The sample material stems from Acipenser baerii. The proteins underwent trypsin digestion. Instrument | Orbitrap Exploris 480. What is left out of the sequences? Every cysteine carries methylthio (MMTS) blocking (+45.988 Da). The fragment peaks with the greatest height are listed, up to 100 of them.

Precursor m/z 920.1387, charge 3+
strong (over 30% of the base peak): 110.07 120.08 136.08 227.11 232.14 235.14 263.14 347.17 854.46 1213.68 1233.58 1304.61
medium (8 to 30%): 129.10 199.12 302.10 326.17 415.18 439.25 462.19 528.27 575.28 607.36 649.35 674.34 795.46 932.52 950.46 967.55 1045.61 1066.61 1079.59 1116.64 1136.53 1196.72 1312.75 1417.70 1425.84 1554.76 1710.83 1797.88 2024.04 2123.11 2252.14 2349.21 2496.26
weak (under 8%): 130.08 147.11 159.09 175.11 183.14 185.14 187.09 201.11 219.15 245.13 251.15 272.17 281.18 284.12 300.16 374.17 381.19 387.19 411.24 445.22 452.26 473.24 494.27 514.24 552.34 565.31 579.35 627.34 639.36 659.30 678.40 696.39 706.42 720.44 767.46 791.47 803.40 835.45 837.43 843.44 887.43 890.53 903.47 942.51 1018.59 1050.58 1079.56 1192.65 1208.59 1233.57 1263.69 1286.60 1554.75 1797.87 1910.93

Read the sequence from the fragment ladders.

The neutral mass calculated from the precursor m/z 920.1387 and charge 3+ is 2757.394 Da.

Take water plus a proton (19.018) as the start and read the y series from the C-terminus:
y2 232.14: +213.12 = perhaps G + R, or N + V (order unknown)
y3 347.17: +115.03 = D
y4 462.19: +115.02 = a gap consistent with D
y5 575.28: +113.09 = L/I
y6 674.34: +99.06 = V
y7 803.40: +129.06 = E
y8 950.46: +147.06 = F
y ion 1136.53: +186.07 = perhaps W, or A + D, or E + G (order unknown)
y ion 1233.58: +97.05 = P
y ion 1304.61: +71.03 = A
y ion 1417.70: +113.09 = L/I
y ion 1554.76: +137.06 = H
y ion 1710.83: +156.07 = perhaps G + V (order unknown)
y ion 1797.88: +87.05 = S
y ion 2024.04: +226.16 = a gap consistent with L/I + L/I
y ion 2123.11: +99.07 = V
y ion 2252.14: +129.03 = E
y ion 2349.21: +97.07 = P
What remains between the final y ion and the whole peptide (MH+)? 409.19 = a gap that this step does not resolve

That gives [409.19]PEV[226.16]S[156.07]HLAP[186.07]FEVL[115.02]D[213.12]; these steps do not settle the rest. Read L as L or I.

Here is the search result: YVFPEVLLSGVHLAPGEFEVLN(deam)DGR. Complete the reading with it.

Gap 409.19 -> YVF (409.200)
Gap 226.16 -> LL (226.168)
Gap 156.07 -> GV (156.090)
Gap 186.07 -> GE (186.064)
Gap 115.02 -> N(deam) (115.027)
Gap 213.12 -> GR (213.123)
Whole peptide: calculated 2757.401 Da, measured 2757.394.

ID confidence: almost certain
Fragment assignments: imm H at 110.07, imm F at 120.08, imm Y at 136.08, y2 at 232.14, a2 at 235.14, b2-18 at 245.13, internal HL at 251.15, b2 at 263.14, y3 at 347.17, internal FPE at 374.17, internal SGVH at 381.19, internal PEVL at 439.25, y4 at 462.19, internal VFPE at 473.24, internal PEVLL at 552.34, y5 at 575.28, internal PGEFEV at 659.30, y6 at 674.34, y7 at 803.40, y8 at 950.46, y10 at 1136.53, y11 at 1233.58, y12-18 at 1286.60, y12 at 1304.61, y13 at 1417.70, y14 at 1554.76, y16 at 1710.83, y17 at 1797.88, y19 at 2024.04, y20 at 2123.11, y21 at 2252.14, y22 at 2349.21, y23 at 2496.26